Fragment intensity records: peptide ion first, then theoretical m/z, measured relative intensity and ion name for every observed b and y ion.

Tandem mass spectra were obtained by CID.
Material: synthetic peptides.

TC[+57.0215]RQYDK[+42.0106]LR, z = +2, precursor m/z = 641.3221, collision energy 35
[262.0856:2] b2
[288.2030:4] y2
[412.6714:1] b6 2+
[418.1867:7] b3
[458.3085:100] y3
[497.7242:2] b7 2+
[510.7829:11] y7 2+
[546.2453:4] b4
[554.2662:4] b8 2+
[573.3355:10] y4
[590.7982:4] y8 2+
[709.3086:2] b5
[736.3988:9] y5
[824.3356:100] b6
[864.4574:15] y6
[994.4411:8] b7
[1107.5251:12] b8

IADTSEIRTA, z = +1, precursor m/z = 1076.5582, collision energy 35
[460.2878:18] y4
[589.3304:2] y5
[617.2777:3] b6
[676.3624:3] y6
[730.3618:2] b7
[777.4101:100] y7
[886.4629:12] b8
[892.4371:8] y8
[987.5106:17] b9

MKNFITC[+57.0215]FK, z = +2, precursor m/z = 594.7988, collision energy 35
[260.1427:15] b2
[261.1307:1] b4 2+
[294.1812:2] y2
[374.1856:9] b3
[454.2119:7] y3
[521.2541:8] b4
[529.2786:24] y8 2+
[555.2595:27] y4
[634.3381:10] b5
[668.3436:21] y5
[735.3858:4] b6
[815.4120:32] y6
[895.4164:3] b7
[929.4550:100] y7
[1042.4849:6] b8
[1057.5499:5] y8